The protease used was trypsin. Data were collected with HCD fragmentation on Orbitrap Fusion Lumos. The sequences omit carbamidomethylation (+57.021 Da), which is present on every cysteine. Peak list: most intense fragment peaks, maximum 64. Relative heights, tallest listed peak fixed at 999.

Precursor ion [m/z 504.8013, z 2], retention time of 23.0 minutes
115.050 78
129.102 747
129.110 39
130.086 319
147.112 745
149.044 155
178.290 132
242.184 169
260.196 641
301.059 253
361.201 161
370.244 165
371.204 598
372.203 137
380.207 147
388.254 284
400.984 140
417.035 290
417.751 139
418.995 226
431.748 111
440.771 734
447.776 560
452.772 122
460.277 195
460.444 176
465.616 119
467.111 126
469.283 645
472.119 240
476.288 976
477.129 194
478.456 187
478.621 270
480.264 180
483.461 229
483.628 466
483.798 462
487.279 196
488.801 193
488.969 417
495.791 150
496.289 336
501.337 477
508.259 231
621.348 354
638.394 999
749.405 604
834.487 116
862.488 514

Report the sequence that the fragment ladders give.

The neutral mass calculated from the precursor m/z 504.8013 and charge 2+ is 1007.588 Da.

y ions: C-terminus first, starting mass water plus a proton (19.018):
y1 147.112: +128.094 = K
y2 260.196: +113.084 = L/I
y3 388.254: +128.058 = Q
y4 501.337: +113.083 = L/I
y5 638.394: +137.057 = H
The gap from the last y ion to the whole peptide (MH+) is 370.20, which corresponds to a stretch that the mass alone does not identify

Here is the b series, read from the N-terminus and starting from a proton (1.007):
b? 371.204: +370.197 = a stretch that the mass alone does not identify
b? 508.259: +137.055 = H
b? 621.348: +113.089 = L/I
b? 749.405: +128.057 = Q
b? 862.488: +113.083 = L/I
From the end of the b ladder to the whole peptide (MH+, less water): 128.10 = K

Result: <gap 370.197>HLQLK, incomplete where a mass is shown. Each L may be isoleucine.

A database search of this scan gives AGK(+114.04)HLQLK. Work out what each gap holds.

AGK(+114.04) weighs 370.196, for the gap of 370.197.
The peptide's calculated mass is 1007.588 Da.

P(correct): 99%
Annotation: 638.394 y5, 129.102 y1-H2O, 147.112 y1, 440.771 y6 2+, 469.283 y7 2+, 260.196 y2, 749.405 b6, 371.204 b3, 862.488 b7, 501.337 y4, 621.348 b5, 496.289 precursor-NH3 2+, 130.086 y1-NH3, 388.254 y3, 508.259 b4, 480.264 a4, 242.184 y2-H2O, 370.244 y3-H2O, 495.791 precursor-H2O 2+, 431.748 b7 2+